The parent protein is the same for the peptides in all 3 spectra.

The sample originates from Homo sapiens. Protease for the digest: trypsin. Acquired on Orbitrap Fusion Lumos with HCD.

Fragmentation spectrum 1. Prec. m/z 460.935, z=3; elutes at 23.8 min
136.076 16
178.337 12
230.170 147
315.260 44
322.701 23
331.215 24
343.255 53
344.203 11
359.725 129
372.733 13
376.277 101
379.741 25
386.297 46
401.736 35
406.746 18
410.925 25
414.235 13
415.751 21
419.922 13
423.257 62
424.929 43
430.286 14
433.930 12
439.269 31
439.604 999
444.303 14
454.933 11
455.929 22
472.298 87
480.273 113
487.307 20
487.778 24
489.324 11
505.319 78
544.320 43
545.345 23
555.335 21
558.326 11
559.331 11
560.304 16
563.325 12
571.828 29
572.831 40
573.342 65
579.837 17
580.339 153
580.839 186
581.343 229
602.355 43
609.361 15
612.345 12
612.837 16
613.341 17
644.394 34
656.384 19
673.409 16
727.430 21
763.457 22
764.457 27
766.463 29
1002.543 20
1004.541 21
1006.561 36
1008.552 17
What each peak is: y1 +K(+229.16) at 376.277, y2 +E at 505.319, y3^2 +R at 331.215, b1 +(+229.16)-I at 343.255, b2 +E at 472.298, b3 +T at 573.342, y2-H2O at 487.307, y3-NH3 at 644.394, y3-NH3^2 at 322.701, b3-H2O at 555.335, b4-CH4SO at 656.384, a1 at 315.260, a2 at 444.303, precursor-CH4SO^3 at 439.604, precursor-H2O^3 at 454.933, intact tag at 230.170
Interpretation: (+229.16)-IETM(+15.99)REK(+229.16) (confidence 99%)

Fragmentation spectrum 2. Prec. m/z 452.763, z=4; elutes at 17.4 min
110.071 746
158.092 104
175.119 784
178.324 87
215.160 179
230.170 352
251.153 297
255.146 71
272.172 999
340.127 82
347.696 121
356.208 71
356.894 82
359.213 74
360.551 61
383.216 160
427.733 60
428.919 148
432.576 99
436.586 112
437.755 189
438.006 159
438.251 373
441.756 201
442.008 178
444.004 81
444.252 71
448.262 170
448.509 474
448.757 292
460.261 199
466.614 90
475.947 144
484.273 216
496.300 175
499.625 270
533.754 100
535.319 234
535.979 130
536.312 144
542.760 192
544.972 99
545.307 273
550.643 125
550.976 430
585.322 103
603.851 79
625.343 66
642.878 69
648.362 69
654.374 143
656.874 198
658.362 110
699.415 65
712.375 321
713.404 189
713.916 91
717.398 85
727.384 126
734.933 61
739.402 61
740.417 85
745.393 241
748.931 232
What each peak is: y1 +R at 175.119, y3 +AH at 383.216, y4 +I at 496.300, y5 +E at 625.343, y6 +S at 712.375, y7^2 +K(+229.16) at 535.319, y8^2 +H at 603.851, y9^2 +T at 654.374, y9^3 at 436.586, b2^2 +(+229.16)-RD at 251.153, b4 +TH at 739.402, b7^2 +K(+229.16)SE at 656.874, b7^3 at 438.251, b8^3 +I at 475.947, b9^2 +A at 748.931, b9^3 at 499.625, b10^3 +H at 545.307, y1-NH3 at 158.092, b2-NH3 at 484.273, b3-NH3 at 585.322, b7-NH3^2 at 648.362, b9-NH3^2 at 740.417, precursor-H2O^4 at 448.262, precursor-NH3^4 at 448.509, immonium H at 110.071, intact tag at 230.170, precursor-NH3^4 M+1 at 448.757
Interpretation: (+229.16)-RDTHK(+229.16)SEIAHR (confidence 99%)

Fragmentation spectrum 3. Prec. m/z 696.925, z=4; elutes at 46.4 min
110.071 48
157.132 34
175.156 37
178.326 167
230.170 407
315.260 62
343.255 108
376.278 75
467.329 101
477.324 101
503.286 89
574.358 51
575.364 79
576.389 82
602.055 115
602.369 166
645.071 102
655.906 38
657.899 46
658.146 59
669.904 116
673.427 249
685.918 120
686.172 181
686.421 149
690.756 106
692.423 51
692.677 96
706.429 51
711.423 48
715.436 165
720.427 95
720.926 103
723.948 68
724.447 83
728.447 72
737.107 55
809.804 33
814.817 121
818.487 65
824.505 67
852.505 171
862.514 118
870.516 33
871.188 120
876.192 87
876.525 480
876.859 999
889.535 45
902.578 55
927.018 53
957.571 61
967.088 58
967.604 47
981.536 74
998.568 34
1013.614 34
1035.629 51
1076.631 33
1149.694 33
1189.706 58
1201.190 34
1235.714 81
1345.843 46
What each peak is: y1 +K(+229.16) at 376.278, y2 +T at 477.324, y3 +V at 576.389, y4^2 +K(+229.16) at 467.329, y6^2 +SE at 575.364, y8 +PV at 1345.843, y8^2 at 673.427, y9^2 +T at 723.948, y10^2 +K(+229.16) at 902.578, y10^3 at 602.055, y11^3 +E at 645.071, y12^2 +H at 1035.629, y12^3 at 690.756, y13^3 +L at 728.447, y15^3 +C(+57.02)V at 814.817, b1 +(+229.16)-L at 343.255, b2 +C(+57.02) at 503.286, b4 +VL at 715.436, b5 +H at 852.505, b6 +E at 981.536, b7^2 +K(+229.16) at 669.904, b8^2 +T at 720.427, b10^2 +PV at 818.487, b13^3 +SEK(+229.16) at 737.107, b8-H2O^2 at 711.423, a1 at 315.260, a3 at 574.358, a5 at 824.505, precursor-H2O^4 at 692.423, precursor-NH3^4 at 692.677, immonium H at 110.071, intact tag at 230.170, b8^2 M+1 at 720.926, y9^2 M+1 at 724.447
Interpretation: (+229.16)-LC(+57.02)VLHEK(+229.16)TPVSEK(+229.16)VTK(+229.16) (confidence 99%)

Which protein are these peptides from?
Albumin (ALB, P02769, Bos taurus).

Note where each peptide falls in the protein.
RDTHKSEIAHR (24-34), IETMREK (205-211), LCVLHEKTPVSEKVTK (483-498).

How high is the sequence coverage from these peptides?
They cover 34 of 607 residues (6%).